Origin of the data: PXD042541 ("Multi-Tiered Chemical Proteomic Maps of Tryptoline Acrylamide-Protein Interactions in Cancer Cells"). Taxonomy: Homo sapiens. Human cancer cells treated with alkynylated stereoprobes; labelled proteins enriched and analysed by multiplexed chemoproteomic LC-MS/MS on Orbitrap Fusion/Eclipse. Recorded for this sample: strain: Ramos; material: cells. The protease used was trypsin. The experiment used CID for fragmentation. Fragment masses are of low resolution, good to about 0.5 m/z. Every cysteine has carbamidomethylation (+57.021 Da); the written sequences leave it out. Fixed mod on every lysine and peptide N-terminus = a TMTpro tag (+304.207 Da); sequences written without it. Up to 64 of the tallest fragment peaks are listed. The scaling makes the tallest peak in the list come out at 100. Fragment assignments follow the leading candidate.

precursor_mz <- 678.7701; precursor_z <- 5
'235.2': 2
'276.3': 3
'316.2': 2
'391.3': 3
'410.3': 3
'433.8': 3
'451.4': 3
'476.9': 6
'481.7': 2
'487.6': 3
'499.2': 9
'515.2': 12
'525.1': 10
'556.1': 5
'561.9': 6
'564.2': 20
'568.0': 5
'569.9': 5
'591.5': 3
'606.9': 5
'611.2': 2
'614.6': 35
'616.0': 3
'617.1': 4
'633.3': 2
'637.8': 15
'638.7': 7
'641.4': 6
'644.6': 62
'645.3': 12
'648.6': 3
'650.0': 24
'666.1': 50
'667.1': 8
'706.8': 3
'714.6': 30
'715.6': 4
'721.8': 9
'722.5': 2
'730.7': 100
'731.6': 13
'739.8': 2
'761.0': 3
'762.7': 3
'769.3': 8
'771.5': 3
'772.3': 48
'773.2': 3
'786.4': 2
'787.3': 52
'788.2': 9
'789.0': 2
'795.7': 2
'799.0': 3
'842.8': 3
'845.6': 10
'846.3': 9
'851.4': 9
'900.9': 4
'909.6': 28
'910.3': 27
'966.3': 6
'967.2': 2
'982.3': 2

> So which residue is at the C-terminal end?
Residue: lysine (K).

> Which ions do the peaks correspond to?
451.4 y1+ | 564.2 y2+ | 499.2 y6++ | 637.8 y8++ | 666.1 y9++ | 730.7 y10++ | 787.3 y11++ | 525.1 y11+++ | 851.4 y12++ | 614.6 b5++ | 650.0 b6++ | 714.6 b7++ | 772.3 b8++ | 845.6 b9++ | 909.6 b10++ | 966.3 b11++

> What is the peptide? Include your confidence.
IDDFKAEDFQIEGYNPHPTIK
Assignment confidence: 99%

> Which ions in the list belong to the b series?
b5, b6, b7, b8, b9, b10 and b11.

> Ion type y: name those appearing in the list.
y1, y2, y6, y8, y9, y10, y11 and y12.

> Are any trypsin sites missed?
Uncut after K5; total 1.

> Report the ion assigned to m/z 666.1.
m/z 666.1, ion y9++, the last 9 residues (GYNPHPTIK), charge 2+.